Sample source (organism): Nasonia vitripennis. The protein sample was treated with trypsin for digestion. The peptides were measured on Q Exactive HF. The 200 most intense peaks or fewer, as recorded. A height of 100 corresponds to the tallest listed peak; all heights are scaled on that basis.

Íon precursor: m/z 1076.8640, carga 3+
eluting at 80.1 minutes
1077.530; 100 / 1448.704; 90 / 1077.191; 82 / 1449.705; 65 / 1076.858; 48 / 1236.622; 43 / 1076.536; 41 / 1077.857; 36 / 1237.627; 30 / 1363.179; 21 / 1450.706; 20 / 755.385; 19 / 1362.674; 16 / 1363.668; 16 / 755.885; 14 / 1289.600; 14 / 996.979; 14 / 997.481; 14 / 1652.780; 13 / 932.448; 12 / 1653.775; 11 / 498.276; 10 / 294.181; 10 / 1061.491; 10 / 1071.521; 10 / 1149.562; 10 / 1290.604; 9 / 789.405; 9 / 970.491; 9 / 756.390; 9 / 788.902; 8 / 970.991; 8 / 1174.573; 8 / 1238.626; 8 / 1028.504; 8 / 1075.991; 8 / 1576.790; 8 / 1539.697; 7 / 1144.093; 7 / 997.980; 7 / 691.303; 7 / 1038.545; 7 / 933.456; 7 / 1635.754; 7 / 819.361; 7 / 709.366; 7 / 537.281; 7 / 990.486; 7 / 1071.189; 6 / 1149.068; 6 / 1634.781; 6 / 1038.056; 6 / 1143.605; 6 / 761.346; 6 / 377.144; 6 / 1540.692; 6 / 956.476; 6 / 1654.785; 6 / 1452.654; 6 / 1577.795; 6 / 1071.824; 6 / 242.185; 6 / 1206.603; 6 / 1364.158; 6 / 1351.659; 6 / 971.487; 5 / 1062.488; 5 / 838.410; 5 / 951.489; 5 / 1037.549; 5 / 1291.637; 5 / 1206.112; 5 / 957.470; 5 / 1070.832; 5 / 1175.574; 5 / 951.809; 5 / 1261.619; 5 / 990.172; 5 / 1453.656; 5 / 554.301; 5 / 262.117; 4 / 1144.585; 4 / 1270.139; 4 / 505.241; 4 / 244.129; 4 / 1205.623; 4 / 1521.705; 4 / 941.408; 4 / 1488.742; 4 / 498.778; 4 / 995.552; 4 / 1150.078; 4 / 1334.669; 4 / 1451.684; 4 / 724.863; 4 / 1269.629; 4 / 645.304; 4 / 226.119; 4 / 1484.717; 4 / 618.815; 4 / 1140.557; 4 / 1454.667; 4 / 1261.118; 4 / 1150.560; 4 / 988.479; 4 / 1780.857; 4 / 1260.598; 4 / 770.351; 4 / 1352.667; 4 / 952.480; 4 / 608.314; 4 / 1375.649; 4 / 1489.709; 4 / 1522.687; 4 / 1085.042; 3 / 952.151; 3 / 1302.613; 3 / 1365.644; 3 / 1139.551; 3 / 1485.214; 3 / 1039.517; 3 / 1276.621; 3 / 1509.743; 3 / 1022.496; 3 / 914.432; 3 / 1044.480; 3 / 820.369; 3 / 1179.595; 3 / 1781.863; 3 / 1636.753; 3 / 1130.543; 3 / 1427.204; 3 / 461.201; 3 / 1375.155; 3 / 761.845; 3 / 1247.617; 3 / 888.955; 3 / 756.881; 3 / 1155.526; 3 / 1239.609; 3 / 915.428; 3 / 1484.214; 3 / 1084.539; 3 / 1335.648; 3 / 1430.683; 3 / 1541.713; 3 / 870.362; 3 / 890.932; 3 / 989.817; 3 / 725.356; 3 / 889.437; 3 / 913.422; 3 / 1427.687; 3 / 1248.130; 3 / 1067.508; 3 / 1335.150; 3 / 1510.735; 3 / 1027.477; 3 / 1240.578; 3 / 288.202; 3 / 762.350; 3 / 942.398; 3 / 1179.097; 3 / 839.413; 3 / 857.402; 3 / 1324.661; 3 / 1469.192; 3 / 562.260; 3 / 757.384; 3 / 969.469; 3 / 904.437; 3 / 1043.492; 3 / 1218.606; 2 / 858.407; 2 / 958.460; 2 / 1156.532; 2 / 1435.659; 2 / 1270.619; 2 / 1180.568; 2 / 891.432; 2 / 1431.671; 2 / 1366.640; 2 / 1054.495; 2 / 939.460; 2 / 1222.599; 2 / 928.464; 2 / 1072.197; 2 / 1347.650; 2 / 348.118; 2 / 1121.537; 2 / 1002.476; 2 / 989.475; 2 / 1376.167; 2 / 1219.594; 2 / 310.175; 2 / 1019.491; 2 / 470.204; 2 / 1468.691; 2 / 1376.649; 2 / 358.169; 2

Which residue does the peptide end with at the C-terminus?
Lysine, K.

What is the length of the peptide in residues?
Length: 28 residues.

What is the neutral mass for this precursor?
3227.570 Da, which is the difference m/z − 1.00728 multiplied by 3.

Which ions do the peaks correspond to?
{"294.181": "y2 +FK", "537.281": "y4 +GW", "608.314": "y5 +A", "709.366": "y6 +T", "838.410": "y7 +E", "951.489": "y8 +I", "1139.551": "y10 +TS", "1236.622": "y11 +P", "618.815": "y11^2", "1351.659": "y12 +D", "1448.704": "y13 +P", "724.863": "y13^2", "1576.790": "y14 +K", "788.902": "y14^2", "888.955": "y16^2 +SL", "970.491": "y17^2 +Y", "1084.539": "y19^2 +LD", "1149.068": "y20^2 +E", "1205.623": "y21^2 +I", "1269.629": "y22^2 +Q", "1362.674": "y24^2 +GE", "1484.214": "y26^2 +DK", "989.817": "y26^3", "262.117": "b2 +FN", "377.144": "b3 +D", "505.241": "b4 +K", "562.260": "b5 +G", "691.303": "b6 +E", "819.361": "b7 +Q", "932.448": "b8 +I", "1061.491": "b9 +E", "1174.573": "b10 +L", "1289.600": "b11 +D", "645.304": "b11^2", "1452.654": "b12 +Y", "1539.697": "b13 +S", "770.351": "b13^2", "1652.780": "b14 +L", "1780.857": "b15 +K", "890.932": "b15^2", "939.460": "b16^2 +P", "996.979": "b17^2 +D", "1260.598": "b22^2", "1375.155": "b25^2 +TAG", "1218.606": "y11-H2O", "1219.594": "y11-NH3", "1430.683": "y13-H2O", "1019.491": "y18-NH3^2", "1140.557": "y20-NH3^2", "1261.118": "y22-NH3^2", "914.432": "b8-H2O", "1043.492": "b9-H2O", "1044.480": "b9-NH3", "1435.659": "b12-NH3", "1521.705": "b13-H2O", "1522.687": "b13-NH3", "761.346": "b13-H2O^2", "1634.781": "b14-H2O", "1635.754": "b14-NH3", "988.479": "b17-NH3^2", "1130.543": "b20-H2O^2", "1302.613": "b23-NH3^2", "1071.189": "precursor-NH3^3", "1076.858": "precursor^3", "242.185": "int(LK)", "244.129": "int(DK)", "358.169": "int(NDK)", "761.845": "b13-H2O^2 13C", "762.350": "b13-H2O^2 13C2", "789.405": "y14^2 13C", "820.369": "b7 13C", "839.413": "y7 13C", "891.432": "b15^2 13C", "915.428": "b8-H2O 13C", "933.456": "b8 13C", "970.991": "y17^2 13C", "971.487": "y17^2 13C2", "997.481": "b17^2 13C", "997.980": "b17^2 13C2", "1062.488": "b9 13C", "1071.521": "precursor-NH3^3 13C", "1077.191": "precursor^3 13C", "1077.530": "precursor^3 13C2", "1077.857": "precursor^3 13C3", "1085.042": "y19^2 13C", "1149.562": "y20^2 13C", "1175.574": "b10 13C", "1237.627": "y11 13C", "1238.626": "y11 13C2", "1261.619": "y22-NH3^2 13C", "1270.139": "y22^2 13C", "1290.604": "b11 13C", "1352.667": "y12 13C", "1363.179": "y24^2 13C", "1375.649": "b25^2 13C", "1449.705": "y13 13C", "1450.706": "y13 13C2", "1453.656": "b12 13C", "1454.667": "b12 13C2", "1484.717": "y26^2 13C", "1485.214": "y26^2 13C2", "1540.692": "b13 13C", "1577.795": "y14 13C", "1636.753": "b14-NH3 13C", "1653.775": "b14 13C", "1654.785": "b14 13C2", "1781.863": "b15 13C"}

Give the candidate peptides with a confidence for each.
FNDKGEQIELDYSLKPDPTSIETAGWFK (99%)